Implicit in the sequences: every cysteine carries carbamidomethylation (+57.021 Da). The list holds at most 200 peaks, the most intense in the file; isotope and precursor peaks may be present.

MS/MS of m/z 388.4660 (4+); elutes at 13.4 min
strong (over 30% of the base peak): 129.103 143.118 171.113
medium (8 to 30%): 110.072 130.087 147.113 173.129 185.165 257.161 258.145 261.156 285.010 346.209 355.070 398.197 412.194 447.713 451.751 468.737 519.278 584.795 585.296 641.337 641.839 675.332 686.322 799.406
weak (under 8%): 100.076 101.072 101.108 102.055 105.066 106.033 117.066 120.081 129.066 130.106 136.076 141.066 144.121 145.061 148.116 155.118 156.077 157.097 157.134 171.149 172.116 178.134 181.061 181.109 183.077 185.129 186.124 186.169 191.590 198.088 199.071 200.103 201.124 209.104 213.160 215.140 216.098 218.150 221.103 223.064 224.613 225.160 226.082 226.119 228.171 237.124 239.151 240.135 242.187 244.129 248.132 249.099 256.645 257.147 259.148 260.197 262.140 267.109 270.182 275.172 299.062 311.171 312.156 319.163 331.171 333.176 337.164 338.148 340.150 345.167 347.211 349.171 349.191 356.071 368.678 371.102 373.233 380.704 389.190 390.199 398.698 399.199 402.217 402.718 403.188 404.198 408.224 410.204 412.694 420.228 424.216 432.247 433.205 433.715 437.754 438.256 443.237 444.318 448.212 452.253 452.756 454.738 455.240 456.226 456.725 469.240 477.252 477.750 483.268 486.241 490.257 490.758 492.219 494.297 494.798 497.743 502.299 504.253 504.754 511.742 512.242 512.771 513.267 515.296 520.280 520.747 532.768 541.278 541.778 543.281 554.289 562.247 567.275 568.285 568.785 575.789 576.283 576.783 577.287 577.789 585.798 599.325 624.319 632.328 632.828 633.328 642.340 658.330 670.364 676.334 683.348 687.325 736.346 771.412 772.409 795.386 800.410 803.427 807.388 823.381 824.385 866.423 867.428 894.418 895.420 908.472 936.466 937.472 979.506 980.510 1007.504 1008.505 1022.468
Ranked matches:
1. VAVLSQNRAEHAQK (prob. 0.99)
Modifications: none; Mass error: +1.5 ppm; Matched intensity: 54%; Bonds covered: 11 of 13; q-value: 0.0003; Observed mass: 1549.835 Da; Order taken from the database: V1-A2, A9-E10
Annotation:
143.118 a2
129.103 y1-H2O
171.113 b2
147.113 y1
110.072 imm(H)
185.165 int VL-CO
130.087 y1-NH3
584.795 y10++
258.145 y2-NH3
641.337 y11++
173.129 int LS-CO
585.296 y10++ iso1
468.737 y8-NH3++
346.209 y3
641.839 y11++ iso1
257.161 y2-H2O
200.103 int AQ
275.172 y2
101.072 imm(Q)
936.466 y8-NH3
144.121 a2 iso1
642.340 y11++ iso2
483.268 y4
201.124 int LS
216.098 int SQ
469.240 y8-NH3++ iso1
576.283 y10-NH3++
209.104 int HA
213.160 int VL
420.228 y7++
102.055 imm(E)
130.106 y1-H2O iso1
632.828 y11-NH3++
937.472 y8-NH3 iso1
585.798 y10++ iso2
172.116 b2 iso1
575.789 y10-H2O++
632.328 y11-H2O++
486.241 int SQNR
267.109 int EH
541.278 y9++
270.182 b3
148.116 y1 iso1
259.148 y2-NH3 iso1
477.252 y8++
576.783 y10-NH3++ iso1
338.148 int AEH
249.099 int EH-H2O
186.169 int VL-CO iso1
633.328 y11-NH3++ iso1
337.164 int HAQ
477.750 y8++ iso1
541.778 y9++ iso1
101.108 imm(K)
532.768 y9-NH3++
242.187 a3
683.348 y6
577.789 y10-NH3++ iso3
390.199 y10+++
577.287 y10-NH3++ iso2
198.088 int SQ-H2O
181.109 int HA-CO
347.211 y3 iso1

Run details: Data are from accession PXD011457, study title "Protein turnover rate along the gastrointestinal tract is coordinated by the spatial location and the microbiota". The specimen is from Mus musculus. Sample conditions: fraction: SAX fraction pH 11. Peptides were generated by digestion with trypsin. Fragment ions were generated by HCD.